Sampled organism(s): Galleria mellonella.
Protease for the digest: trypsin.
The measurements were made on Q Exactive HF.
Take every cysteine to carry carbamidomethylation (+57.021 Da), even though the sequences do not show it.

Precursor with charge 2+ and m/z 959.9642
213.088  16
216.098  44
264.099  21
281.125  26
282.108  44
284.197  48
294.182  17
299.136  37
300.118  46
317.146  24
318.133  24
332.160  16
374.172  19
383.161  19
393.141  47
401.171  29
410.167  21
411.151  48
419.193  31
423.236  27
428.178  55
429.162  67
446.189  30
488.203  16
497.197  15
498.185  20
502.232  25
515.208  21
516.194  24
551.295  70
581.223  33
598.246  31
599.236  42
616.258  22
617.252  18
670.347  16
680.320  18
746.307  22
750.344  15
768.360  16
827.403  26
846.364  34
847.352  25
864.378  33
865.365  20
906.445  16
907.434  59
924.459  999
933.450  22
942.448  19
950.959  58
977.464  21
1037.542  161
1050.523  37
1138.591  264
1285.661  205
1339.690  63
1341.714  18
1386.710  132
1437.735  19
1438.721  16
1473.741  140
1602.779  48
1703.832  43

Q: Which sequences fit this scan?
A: QSTESTFTIPFEQTFR, probability 99%

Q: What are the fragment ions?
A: 423.236 (y3) | 551.295 (y4) | 827.403 (y6) | 924.459 (y7) | 1037.542 (y8) | 1138.591 (y9) | 1285.661 (y10) | 1386.710 (y11) | 1473.741 (y12) | 1602.779 (y13) | 1703.832 (y14) | 216.098 (b2) | 317.146 (b3) | 446.189 (b4) | 906.445 (y7-H2O) | 907.434 (y7-NH3) | 299.136 (b3-H2O) | 300.118 (b3-NH3) | 428.178 (b4-H2O) | 429.162 (b4-NH3) | 515.208 (b5-H2O) | 516.194 (b5-NH3) | 616.258 (b6-H2O) | 864.378 (b8-H2O) | 865.365 (b8-NH3) | 977.464 (b9-H2O) | 950.959 (p-H2O++) | 318.133 (internal-STE) | 374.172 (internal-PFE) | 502.232 (internal-PFEQ) | 750.344 (internal-PFEQTF)

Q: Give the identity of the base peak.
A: Ion: y7. m/z: 924.459. Corresponds to the last 7 residues (PFEQTFR), charge 1+.